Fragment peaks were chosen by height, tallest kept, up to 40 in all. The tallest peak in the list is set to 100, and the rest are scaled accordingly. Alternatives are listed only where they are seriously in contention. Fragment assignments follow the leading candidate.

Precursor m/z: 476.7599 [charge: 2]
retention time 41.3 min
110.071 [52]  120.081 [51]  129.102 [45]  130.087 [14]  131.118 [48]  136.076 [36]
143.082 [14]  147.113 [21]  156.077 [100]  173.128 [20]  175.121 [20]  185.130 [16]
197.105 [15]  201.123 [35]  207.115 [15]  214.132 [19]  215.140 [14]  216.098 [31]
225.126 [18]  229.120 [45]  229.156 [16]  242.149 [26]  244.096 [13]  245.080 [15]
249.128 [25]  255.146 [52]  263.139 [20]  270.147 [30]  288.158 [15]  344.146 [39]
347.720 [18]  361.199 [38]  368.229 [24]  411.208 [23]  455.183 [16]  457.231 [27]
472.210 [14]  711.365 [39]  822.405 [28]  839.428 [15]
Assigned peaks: 110.071 [imm. H], 156.077 [y1], 225.126 [b2-NH3], 242.149 [b2], 255.146 [y2], 344.146 [internal DEV], 368.229 [y3], 411.208 [y7-H2O++], 457.231 [internal DEVI], 711.365 [y6], 822.405 [y7-NH3], 839.428 [y7]
Peptide matches:
1. IQDEVIVH, almost certain
Modified residues: none; Molecular formula: C42H69N11O14; Calculated mass: 951.5025 Da; Matched intensity: 39%; Cleavages seen: 5 of 7; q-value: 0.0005; From protein: Enhancer of mRNA-decapping protein 4 (edc4, Q1LUT1); Position in protein: 210-217; Neutral mass: 951.505 Da; Residues whose order the peaks leave open: D3-V5

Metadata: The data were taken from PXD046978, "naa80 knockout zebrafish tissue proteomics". This one is from Danio rerio. Conditions of this sample: material: gut; genotype: wild type. The protease used was trypsin. Mass spectrometer Orbitrap Exploris 480, fragmentation HCD.